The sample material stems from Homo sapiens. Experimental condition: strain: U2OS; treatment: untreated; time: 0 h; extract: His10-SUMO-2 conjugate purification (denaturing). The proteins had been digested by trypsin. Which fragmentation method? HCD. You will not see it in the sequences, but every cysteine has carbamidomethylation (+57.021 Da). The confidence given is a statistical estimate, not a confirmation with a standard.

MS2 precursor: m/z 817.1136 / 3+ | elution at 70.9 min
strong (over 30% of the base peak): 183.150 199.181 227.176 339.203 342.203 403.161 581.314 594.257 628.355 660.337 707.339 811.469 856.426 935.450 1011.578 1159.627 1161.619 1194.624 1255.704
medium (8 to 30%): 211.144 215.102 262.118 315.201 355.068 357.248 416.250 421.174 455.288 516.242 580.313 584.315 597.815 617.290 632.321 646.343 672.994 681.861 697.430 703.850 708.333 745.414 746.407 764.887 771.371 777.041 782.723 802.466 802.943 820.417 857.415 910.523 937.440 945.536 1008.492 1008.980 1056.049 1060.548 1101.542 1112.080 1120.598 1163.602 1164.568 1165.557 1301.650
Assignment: PIQPKPTVM(ox)GEPFTVNPALTPAK (0.90)
Modifications: oxidation on M9; Calculated monoisotopic mass: 2448.3087 Da; Protein match: Zinc finger protein 609 (ZNF609, O15014); Taxon: Homo sapiens
Marked peaks: 183.150 a2, 211.144 b2, 315.201 y3, 339.203 b3, 416.250 y4, 597.815 b11^2, 628.355 y12^2, 646.343 b12^2, 697.430 y7, 745.414 b7-17, 811.469 y8, 910.523 y9, 1011.578 y10, 1056.049 y20^2, 1194.624 b11, 1255.704 y12